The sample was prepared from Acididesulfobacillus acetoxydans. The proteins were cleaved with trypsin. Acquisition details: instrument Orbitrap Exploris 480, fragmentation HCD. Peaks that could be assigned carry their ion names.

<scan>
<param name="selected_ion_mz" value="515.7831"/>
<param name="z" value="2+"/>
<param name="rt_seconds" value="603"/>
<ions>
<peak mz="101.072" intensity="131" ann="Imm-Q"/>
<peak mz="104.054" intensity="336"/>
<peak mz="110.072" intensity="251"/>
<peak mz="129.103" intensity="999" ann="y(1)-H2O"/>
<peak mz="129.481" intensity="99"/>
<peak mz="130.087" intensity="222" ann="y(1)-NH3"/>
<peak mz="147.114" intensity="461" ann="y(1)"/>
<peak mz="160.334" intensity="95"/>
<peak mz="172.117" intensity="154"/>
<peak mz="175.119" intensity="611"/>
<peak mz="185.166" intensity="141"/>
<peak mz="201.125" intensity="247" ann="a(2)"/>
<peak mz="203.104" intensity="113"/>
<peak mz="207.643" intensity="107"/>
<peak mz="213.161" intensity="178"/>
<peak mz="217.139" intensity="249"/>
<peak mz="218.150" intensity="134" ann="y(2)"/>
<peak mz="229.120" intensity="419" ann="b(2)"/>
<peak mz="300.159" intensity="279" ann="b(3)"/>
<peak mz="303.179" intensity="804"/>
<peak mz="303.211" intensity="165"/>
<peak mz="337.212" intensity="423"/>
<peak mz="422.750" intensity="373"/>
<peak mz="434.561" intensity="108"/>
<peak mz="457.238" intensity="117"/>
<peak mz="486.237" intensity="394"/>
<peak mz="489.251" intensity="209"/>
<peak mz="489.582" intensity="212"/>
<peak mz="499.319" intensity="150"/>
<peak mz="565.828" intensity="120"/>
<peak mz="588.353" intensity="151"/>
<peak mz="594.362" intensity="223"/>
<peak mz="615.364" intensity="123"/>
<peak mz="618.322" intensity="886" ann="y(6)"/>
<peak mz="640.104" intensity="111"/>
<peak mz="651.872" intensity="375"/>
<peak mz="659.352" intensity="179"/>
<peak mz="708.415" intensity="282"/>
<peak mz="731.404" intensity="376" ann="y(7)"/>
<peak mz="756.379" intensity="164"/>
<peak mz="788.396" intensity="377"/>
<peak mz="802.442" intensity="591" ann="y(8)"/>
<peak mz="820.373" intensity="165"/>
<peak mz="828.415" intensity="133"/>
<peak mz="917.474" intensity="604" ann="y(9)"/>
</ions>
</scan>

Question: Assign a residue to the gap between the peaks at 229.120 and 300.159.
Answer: The distance between the peaks is 71.039, which fits the residue mass of alanine (A), 71.037.

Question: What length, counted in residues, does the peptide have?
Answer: 10 residues.

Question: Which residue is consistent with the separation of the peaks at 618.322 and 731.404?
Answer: Between the peaks lies a gap of 113.082, matching leucine or isoleucine (L/I), for which the residue mass is 113.084.

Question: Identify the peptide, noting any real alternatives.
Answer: IDALGQNTAK - very high

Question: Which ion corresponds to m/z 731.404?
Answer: The ion y(7) accounts for m/z 731.404: the last 7 residues (LGQNTAK), charge 1+.

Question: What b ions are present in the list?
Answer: b2 and b3.

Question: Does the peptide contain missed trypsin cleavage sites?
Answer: Missed sites: 0.

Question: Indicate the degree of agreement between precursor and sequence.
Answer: Calc. m/z 515.7800, error +6.0 ppm.